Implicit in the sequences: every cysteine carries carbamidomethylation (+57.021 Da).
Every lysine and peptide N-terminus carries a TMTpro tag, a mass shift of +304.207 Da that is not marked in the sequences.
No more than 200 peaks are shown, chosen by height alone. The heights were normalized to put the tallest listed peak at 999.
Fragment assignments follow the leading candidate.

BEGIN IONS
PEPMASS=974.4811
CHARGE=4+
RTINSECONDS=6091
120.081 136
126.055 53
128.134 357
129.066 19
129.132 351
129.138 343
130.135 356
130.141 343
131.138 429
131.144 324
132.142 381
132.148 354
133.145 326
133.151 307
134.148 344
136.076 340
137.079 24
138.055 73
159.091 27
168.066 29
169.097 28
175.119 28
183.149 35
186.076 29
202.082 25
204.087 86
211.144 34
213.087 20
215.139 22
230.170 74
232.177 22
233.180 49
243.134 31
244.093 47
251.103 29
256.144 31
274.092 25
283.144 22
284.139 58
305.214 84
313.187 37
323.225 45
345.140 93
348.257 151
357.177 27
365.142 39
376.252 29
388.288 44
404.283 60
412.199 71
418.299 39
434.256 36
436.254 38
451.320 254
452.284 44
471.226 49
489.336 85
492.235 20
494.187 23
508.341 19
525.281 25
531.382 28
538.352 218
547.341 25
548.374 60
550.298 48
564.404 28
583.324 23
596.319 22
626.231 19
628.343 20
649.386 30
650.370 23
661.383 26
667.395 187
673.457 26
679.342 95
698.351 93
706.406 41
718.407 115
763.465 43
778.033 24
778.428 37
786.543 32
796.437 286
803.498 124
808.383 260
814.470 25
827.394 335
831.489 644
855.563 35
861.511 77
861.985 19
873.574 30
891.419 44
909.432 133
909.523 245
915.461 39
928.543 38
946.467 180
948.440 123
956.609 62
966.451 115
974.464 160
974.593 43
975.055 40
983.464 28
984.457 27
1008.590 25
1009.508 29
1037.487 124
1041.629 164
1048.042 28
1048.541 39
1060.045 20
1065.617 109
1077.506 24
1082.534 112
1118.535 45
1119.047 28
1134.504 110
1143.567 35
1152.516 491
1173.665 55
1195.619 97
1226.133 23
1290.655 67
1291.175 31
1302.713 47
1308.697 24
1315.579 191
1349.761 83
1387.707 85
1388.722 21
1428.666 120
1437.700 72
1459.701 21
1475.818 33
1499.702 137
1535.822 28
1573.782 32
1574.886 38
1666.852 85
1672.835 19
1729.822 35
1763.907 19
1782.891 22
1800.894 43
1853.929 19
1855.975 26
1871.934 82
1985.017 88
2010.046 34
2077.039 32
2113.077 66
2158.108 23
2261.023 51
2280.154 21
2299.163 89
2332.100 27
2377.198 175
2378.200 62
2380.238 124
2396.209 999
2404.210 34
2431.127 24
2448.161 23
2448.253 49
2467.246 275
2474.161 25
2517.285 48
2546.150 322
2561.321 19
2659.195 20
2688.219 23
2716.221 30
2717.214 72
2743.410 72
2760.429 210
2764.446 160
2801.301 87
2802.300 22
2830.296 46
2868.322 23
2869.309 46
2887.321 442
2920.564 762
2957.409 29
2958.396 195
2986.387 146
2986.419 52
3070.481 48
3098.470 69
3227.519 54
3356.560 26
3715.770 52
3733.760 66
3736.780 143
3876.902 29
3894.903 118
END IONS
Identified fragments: 451.32 = y1 +K, 538.35 = y2 +S, 667.40 = y3 +E, 796.44 = y4 +E, 909.52 = y5 +I, 1008.59 = y6 +V, 1065.62 = y7 +G, 1349.76 = y11, 1573.78 = y13 +AD[Cation:Ca], 1672.84 = y14 +V, 1800.89 = y15 +Q, 1871.93 = y16 +A, 1985.02 = y17 +L, 2113.08 = y18 +Q, 2299.16 = y19 +W, 2396.21 = y20 +P, 2467.25 = y21 +A, 2743.41 = y23 +YL, 436.25 = b1 +M, 550.30 = b2 +N, 679.34 = b3 +E, 808.38 = b4 +E, 909.43 = b5 +T, 966.45 = b6 +G, 1037.49 = b7 +A, 1152.52 = b8 +D, 1315.58 = b9 +Y, 1428.67 = b10 +L, 1499.70 = b11 +A, 2546.15 = b20, 2717.21 = b23 +GGG, 2830.30 = b24 +L, 2887.32 = b25 +G, 2986.39 = b26 +V, 649.39 = y3-H2O, 650.37 = y3-NH3, 778.43 = y4-H2O, 1782.89 = y15-H2O, 1853.93 = y16-H2O, 1048.04 = y18-H2O^2, 3070.48 = y27-NH3, 891.42 = b5-H2O, 948.44 = b6-H2O, 1134.50 = b8-H2O, 2869.31 = b25-H2O, 2802.30 = a24, 2958.40 = a26, 3894.90 = prec, 129.07 = GA internal, 169.10 = AP internal, 215.14 = IE-CO internal, 243.13 = IE internal, 244.09 = NE internal, 256.14 = PW-CO internal, 284.14 = PW internal, 313.19 = QLA internal, 345.14 = TGAD internal, 412.20 = PWQ internal, 525.28 = PWQL internal, 596.32 = PWQLA internal, 136.08 = imm Y, 159.09 = imm W, 305.21 = tag ion, 128.13 = reporter, 129.13 = reporter, 129.14 = reporter, 130.14 = reporter, 130.14 = reporter, 131.14 = reporter, 131.14 = reporter, 132.14 = reporter, 132.15 = reporter, 133.15 = reporter, 133.15 = reporter, 134.15 = reporter, 137.08 = imm Y iso1, 1048.54 = y18-H2O^2 iso1
Assignment: MNEETGADYLAPWQLAQVADGGGLGVIEESK and a calcium ion in place of two protons (+37.947 Da), position not fixed by the fragments (prob. 90%)
Measured neutral mass: 3893.895 Da

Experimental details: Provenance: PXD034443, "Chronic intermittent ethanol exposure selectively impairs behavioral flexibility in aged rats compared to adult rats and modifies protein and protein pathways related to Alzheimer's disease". Sample from Rattus norvegicus. Conditions of this sample: material: hippocampus; time: aged (70 weeks old at start); tmt mix: ethanol gavage and water gavage rats; fraction: 21. Peptides were produced with trypsin as the protease. MS/MS acquired on Q Exactive HF.